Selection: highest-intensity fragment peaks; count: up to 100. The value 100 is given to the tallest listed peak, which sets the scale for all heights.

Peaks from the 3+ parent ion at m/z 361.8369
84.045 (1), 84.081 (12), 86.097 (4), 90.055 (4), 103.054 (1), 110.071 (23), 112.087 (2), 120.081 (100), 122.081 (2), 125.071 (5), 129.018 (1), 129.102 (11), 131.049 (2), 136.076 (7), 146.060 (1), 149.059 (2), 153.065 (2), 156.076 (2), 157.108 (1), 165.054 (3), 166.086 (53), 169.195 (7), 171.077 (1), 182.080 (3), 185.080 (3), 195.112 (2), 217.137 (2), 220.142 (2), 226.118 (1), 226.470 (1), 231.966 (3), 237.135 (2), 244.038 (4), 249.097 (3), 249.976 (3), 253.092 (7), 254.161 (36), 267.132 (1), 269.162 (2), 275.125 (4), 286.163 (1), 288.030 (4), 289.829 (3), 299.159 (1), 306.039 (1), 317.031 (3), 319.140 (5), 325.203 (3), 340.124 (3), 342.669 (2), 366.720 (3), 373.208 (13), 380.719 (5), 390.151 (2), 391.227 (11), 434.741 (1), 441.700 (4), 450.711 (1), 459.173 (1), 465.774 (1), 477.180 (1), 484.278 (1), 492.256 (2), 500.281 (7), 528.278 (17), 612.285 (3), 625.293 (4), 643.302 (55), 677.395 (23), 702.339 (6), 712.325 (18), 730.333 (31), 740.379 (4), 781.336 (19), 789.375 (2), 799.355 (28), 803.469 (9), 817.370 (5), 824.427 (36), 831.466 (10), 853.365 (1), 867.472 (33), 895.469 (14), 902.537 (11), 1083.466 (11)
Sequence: RPHHDSSTF
Match confidence: near certain, 99%
Alternative assignments: none
Molecular formula: C46H66N16O15 | Bond coverage: 6 of 8 | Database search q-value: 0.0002 | Protein: Multifunctional procollagen lysine hydroxylase and glycosyltransferase LH3 (PLOD3, O60568) | Organism: Homo sapiens | Observed mass: 1082.489 Da | Order taken from the database: R1-P2
Peaks accounted for:
- imm H, 110.071
- imm R-NH3, 112.087
- imm F, 120.081
- y1, 166.086
- b2-NH3, 237.135
- internal HD, 253.092
- b2, 254.161
- y2, 267.132
- internal HH, 275.125
- internal HDS, 340.124
- b3-H2O, 373.208
- internal HHD, 390.151
- b8-H2O++, 450.711
- internal HHDS, 477.180
- a4, 500.281
- b4, 528.278
- b5-H2O, 625.293
- b5, 643.302
- a6, 702.339
- b6-H2O, 712.325
- b6, 730.333
- a7, 789.375
- b7-H2O, 799.355
- b7, 817.370

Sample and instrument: The material is from Homo sapiens. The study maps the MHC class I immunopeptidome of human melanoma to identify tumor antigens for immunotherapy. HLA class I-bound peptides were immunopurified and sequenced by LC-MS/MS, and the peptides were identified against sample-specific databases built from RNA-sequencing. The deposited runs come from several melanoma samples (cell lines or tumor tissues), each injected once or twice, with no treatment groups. Keep in mind that nobody digested this sample with a protease before measuring it. The instrument was orbitrap.